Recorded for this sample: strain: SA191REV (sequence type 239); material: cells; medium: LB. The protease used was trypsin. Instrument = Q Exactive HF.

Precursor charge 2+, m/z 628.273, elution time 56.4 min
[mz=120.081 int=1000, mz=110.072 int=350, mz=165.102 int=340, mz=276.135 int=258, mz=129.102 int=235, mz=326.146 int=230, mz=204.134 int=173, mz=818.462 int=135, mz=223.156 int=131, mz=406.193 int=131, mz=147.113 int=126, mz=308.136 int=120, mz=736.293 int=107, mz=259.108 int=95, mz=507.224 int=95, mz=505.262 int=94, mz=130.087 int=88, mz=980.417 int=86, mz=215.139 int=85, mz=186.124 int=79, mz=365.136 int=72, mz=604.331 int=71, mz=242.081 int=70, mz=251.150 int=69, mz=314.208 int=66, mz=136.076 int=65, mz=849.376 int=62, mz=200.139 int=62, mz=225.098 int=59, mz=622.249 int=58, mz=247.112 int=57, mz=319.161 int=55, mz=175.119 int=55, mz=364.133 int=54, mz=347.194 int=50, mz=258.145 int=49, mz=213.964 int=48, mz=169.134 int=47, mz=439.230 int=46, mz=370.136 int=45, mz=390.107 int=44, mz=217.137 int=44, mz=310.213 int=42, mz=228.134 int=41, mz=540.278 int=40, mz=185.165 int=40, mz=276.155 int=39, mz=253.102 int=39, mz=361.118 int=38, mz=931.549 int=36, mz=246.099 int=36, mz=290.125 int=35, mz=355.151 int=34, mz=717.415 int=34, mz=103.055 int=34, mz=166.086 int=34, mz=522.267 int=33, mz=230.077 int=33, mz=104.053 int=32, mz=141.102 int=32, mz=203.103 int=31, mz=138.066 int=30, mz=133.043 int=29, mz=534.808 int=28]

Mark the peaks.
120.081 is immonium F, 276.135 is b2, 129.102 is y1-H2O, 147.113 is y1, 736.293 is y6, 259.108 is b2-NH3, 507.224 is y4, 130.087 is y1-NH3, 980.417 is y8, 849.376 is y7, 622.249 is y5, 347.194 is y3, 258.145 is y2-H2O, 390.107 is internal NDC(+57.02), 276.155 is y2, 361.118 is internal C(+57.02)AE, 104.053 is immonium M, 133.043 is immonium C(cam)

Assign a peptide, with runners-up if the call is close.
#1 FQMINDC(+57.02)AEK (prob. 90%)
Probable co-eluting peptide: TSHITIVVSDGK/2 at m/z 628.85, with 204.134 is y2, 319.161 is y3, 326.146 is b3, 406.193 is y4, 439.230 is b4, 505.262 is y5, 540.278 is b5, 604.331 is y6, 717.415 is y7, 818.462 is y8, 931.549 is y9